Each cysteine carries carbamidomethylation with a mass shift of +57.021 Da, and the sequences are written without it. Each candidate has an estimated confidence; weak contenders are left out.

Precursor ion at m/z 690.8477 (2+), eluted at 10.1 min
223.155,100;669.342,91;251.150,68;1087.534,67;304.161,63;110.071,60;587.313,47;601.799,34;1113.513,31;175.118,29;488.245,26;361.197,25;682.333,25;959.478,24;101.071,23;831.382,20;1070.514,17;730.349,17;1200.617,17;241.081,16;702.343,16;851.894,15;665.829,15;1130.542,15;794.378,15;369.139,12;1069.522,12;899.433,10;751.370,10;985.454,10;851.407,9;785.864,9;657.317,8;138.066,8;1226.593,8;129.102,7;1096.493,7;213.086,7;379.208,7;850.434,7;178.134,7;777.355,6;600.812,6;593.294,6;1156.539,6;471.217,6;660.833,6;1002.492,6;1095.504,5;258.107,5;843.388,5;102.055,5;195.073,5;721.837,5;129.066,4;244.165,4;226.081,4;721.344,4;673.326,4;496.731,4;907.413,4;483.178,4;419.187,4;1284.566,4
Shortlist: {"HIQK[Carbamyl]EDVPSER": "90%"}
Mods: carbamylation on K4
Formula: C57H93N19O21
Theoretical neutral mass: 1379.6793 Da
Mass error: +1.1 ppm
Matched intensity: 53%
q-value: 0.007
From protein: Alpha-S1-casein (CSN1S1, P02662)
Protein positions: 95-105
Precursor neutral mass: 1379.681 Da
Order not shown by the fragments: H1-I2, P8-S9
What each peak is:
223.155,100 a2;669.342,91 unknown;251.150,68 b2;1087.534,67 unknown;304.161,63 y2;110.071,60 immonium H;587.313,47 y5;601.799,34 unknown;1113.513,31 y9-NH3;175.118,29 y1;488.245,26 y4;361.197,25 b3-H2O;682.333,25 parent-NH3++;959.478,24 unknown;101.071,23 immonium Q;831.382,20 y7;1070.514,17 unknown;730.349,17 unknown;1200.617,17 unknown;241.081,16 unknown;702.343,16 y6;851.894,15 unknown;665.829,15 unknown;1130.542,15 y9;794.378,15 b6;369.139,12 unknown;1069.522,12 unknown;899.433,10 unknown;751.370,10 unknown;985.454,10 y8-NH3;851.407,9 unknown;785.864,9 unknown;657.317,8 unknown;138.066,8 unknown;1226.593,8 y10-NH3;129.102,7 unknown;1096.493,7 unknown;213.086,7 unknown;379.208,7 b3;850.434,7 unknown;178.134,7 unknown;777.355,6 b6-NH3;600.812,6 unknown;593.294,6 unknown;1156.539,6 unknown;471.217,6 y4-NH3;660.833,6 unknown;1002.492,6 unknown;1095.504,5 unknown;258.107,5 unknown;843.388,5 unknown;102.055,5 immonium E;195.073,5 unknown;721.837,5 unknown;129.066,4 unknown;244.165,4 unknown;226.081,4 unknown;721.344,4 unknown;673.326,4 unknown;496.731,4 unknown;907.413,4 unknown;483.178,4 unknown;419.187,4 unknown;1284.566,4 unknown

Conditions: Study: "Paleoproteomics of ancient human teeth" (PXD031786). The sample originates from Homo sapiens. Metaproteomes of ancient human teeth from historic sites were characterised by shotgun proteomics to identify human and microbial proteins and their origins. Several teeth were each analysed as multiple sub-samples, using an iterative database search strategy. Sample details: material: ancient tooth. Digestion: trypsin. The mass spectrometer was Orbitrap Exploris 480.